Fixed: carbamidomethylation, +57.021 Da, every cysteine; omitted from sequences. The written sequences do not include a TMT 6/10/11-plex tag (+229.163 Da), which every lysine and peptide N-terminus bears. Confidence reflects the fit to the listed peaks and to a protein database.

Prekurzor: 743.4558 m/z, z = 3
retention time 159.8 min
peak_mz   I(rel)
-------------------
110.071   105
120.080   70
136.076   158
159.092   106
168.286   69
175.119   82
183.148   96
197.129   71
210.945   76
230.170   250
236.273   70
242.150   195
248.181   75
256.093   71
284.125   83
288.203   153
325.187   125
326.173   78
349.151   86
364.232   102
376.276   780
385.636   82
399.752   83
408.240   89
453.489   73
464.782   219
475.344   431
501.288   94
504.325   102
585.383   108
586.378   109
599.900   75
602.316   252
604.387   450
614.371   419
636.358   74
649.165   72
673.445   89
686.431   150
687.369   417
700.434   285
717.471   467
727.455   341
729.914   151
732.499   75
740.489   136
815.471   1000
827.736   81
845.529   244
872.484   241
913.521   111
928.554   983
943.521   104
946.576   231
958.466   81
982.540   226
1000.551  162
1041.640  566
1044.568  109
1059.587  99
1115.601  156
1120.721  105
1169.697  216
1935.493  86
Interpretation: LIETELLQLTQLEVK
How sure: almost certain
Alternative assignments: none
Modifications: only the fixed ones
Chemical formula: C96[13C]8H180N20[15N]2O30
Protein match: Leucine rich repeat and sterile alpha motif containing 1 (LRSAM1, A0ABI7ZMV7)
Measured neutral mass: 2227.346 Da
Ion assignments: whole tag = 230.170, internal-LQ = 242.150, y1 = 376.276, y6-18^2 = 464.782, y2 = 475.344, b3 = 585.383, y3-18 = 586.378, y3 = 604.387, b4 = 686.431, y4 = 717.471, b5 = 815.471, y5 = 845.529, b6 = 928.554, y6 = 946.576, b7 = 1041.640, b8 = 1169.697

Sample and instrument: Organism of origin: Felis catus. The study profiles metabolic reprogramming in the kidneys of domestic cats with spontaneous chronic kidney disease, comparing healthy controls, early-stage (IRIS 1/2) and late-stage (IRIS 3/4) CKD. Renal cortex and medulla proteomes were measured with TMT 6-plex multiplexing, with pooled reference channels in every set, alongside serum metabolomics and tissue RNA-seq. Sample details: material: kidney medulla. enzyme=trypsin. Acquisition was done on Orbitrap Fusion Lumos.